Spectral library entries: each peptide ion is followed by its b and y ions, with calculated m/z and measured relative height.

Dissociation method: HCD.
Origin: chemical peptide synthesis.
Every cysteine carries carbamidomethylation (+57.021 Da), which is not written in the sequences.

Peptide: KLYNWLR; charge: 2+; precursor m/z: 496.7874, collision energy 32
- 175.119, 13 [y1]
- 242.186, 5 [b2]
- 288.203, 4 [y2]
- 376.198, 1 [y5^2]
- 405.250, 2 [b3]
- 432.740, 1 [y6^2]
- 474.282, 9 [y3]
- 519.293, 1 [b4]
- 588.325, 20 [y4]
- 705.372, 1 [b5]
- 751.389, 100 [y5]
- 818.456, 1 [b6]
- 864.473, 67 [y6]

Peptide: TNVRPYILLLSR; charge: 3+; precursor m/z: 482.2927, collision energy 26
- 175.119, 6 [y1]
- 188.121, 1 [y3^2]
- 216.098, 12 [b2]
- 236.137, 1 [b4^2]
- 244.663, 5 [y4^2]
- 262.151, 18 [y2]
- 284.664, 2 [b5^2]
- 301.205, 5 [y5^2]
- 315.166, 1 [b3]
- 357.747, 1 [y6^2]
- 366.195, 7 [b6^2]
- 375.235, 75 [y3]
- 422.737, 11 [b7^2]
- 471.267, 5 [b4]
- 479.279, 11 [b8^2]
- 487.805, 1 [y8^2]
- 488.319, 100 [y4]
- 535.821, 2 [b9^2]
- 565.856, 10 [y9^2]
- 568.320, 1 [b5]
- 601.403, 64 [y5]
- 615.390, 45 [y10^2]
- 672.411, 20 [y11^2]
- 714.487, 4 [y6]
- 731.383, 47 [b6]
- 844.468, 58 [b7]
- 877.551, 1 [y7]
- 957.552, 24 [b8]
- 974.603, 2 [y8]
- 1070.636, 3 [b9]

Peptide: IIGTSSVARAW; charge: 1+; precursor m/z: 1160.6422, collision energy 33
- 227.175, 18 [b2]
- 276.134, 13 [y2]
- 284.197, 11 [b3]
- 385.245, 10 [b4]
- 432.235, 17 [y3]
- 503.272, 18 [y4]
- 559.309, 9 [b6]
- 602.341, 17 [y5]
- 658.377, 8 [b7]
- 689.373, 12 [y6]
- 729.414, 8 [b8]
- 776.405, 15 [y7]
- 885.515, 100 [b9]
- 934.474, 12 [y9]
- 956.552, 33 [b10]

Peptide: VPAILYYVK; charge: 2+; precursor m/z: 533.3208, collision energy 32
- 147.113, 10 [y1]
- 197.128, 11 [b2]
- 246.181, 6 [y2]
- 268.166, 6 [b3]
- 381.250, 2 [b4]
- 399.742, 1 [y6^2]
- 409.245, 9 [y3]
- 483.787, 100 [y8^2]
- 494.334, 1 [b5]
- 572.308, 15 [y4]
- 657.397, 2 [b6]
- 685.392, 25 [y5]
- 798.476, 30 [y6]
- 820.460, 3 [b7]
- 869.513, 40 [y7]
- 966.566, 15 [y8]

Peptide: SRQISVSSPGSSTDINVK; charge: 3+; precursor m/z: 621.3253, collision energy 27
- 147.113, 10 [y1]
- 286.661, 4 [b5^2]
- 336.195, 5 [b6^2]
- 360.224, 3 [y3]
- 379.711, 3 [b7^2]
- 432.227, 3 [y8^2]
- 473.308, 6 [y4]
- 485.283, 3 [b4]
- 500.265, 15 [b10^2]
- 509.264, 100 [y10^2]
- 543.781, 5 [b11^2]
- 552.780, 16 [y11^2]
- 572.315, 11 [b5]
- 588.335, 2 [y5]
- 596.296, 2 [y12^2]
- 671.383, 17 [b6]
- 689.383, 7 [y6]
- 758.416, 17 [b7]
- 776.415, 12 [y7]
- 845.448, 57 [b8]
- 863.447, 10 [y8]
- 920.468, 23 [y9]
- 999.522, 5 [b10]
- 1017.521, 37 [y10]
- 1191.585, 4 [y12]

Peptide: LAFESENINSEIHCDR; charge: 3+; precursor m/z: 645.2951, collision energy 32
- 175.119, 50 [y1]
- 185.128, 95 [b2]
- 290.146, 18 [y2]
- 294.121, 6 [y4^2]
- 332.197, 23 [b3]
- 350.663, 6 [y5^2]
- 450.177, 59 [y3]
- 458.701, 12 [y7^2]
- 461.239, 6 [b4]
- 515.722, 18 [y8^2]
- 548.271, 3 [b5]
- 572.264, 19 [y9^2]
- 587.235, 100 [y4]
- 629.286, 32 [y10^2]
- 693.807, 24 [y11^2]
- 700.320, 48 [y5]
- 737.323, 93 [y12^2]
- 791.357, 3 [b7]
- 801.844, 35 [y13^2]
- 829.362, 24 [y6]
- 875.378, 39 [y14^2]
- 910.897, 16 [y15^2]
- 916.394, 43 [y7]
- 1030.437, 96 [y8]
- 1143.521, 20 [y9]
- 1257.564, 15 [y10]
- 1473.639, 4 [y12]

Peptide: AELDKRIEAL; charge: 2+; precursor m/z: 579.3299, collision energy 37
- 132.102, 25 [y1]
- 201.087, 71 [b2]
- 203.139, 16 [y2]
- 314.171, 4 [b3]
- 357.201, 5 [b6^2]
- 365.235, 8 [y6^2]
- 413.743, 8 [b7^2]
- 422.748, 10 [y7^2]
- 429.198, 3 [b4]
- 478.264, 9 [b8^2]
- 479.290, 16 [y8^2]
- 513.783, 5 [b9^2]
- 543.811, 8 [y9^2]
- 601.367, 20 [y5]
- 713.394, 23 [b6]
- 729.462, 100 [y6]
- 826.478, 20 [b7]
- 844.489, 91 [y7]
- 955.521, 15 [b8]
- 957.573, 52 [y8]
- 1026.558, 3 [b9]
- 1086.615, 7 [y9]

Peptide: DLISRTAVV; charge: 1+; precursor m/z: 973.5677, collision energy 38
- 229.118, 100 [b2]
- 342.202, 24 [b3]
- 429.234, 19 [b4]
- 585.336, 28 [b5]
- 757.420, 17 [b7]
- 858.541, 71 [y8]

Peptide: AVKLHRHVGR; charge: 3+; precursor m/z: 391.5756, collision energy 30
- 171.113, 7 [b2]
- 175.119, 16 [y1]
- 232.140, 2 [y2]
- 234.638, 3 [y4^2]
- 312.688, 4 [y5^2]
- 331.209, 3 [y3]
- 381.218, 22 [y6^2]
- 412.292, 2 [b4]
- 437.760, 58 [y7^2]
- 468.268, 7 [y4]
- 501.807, 100 [y8^2]
- 551.341, 11 [y9^2]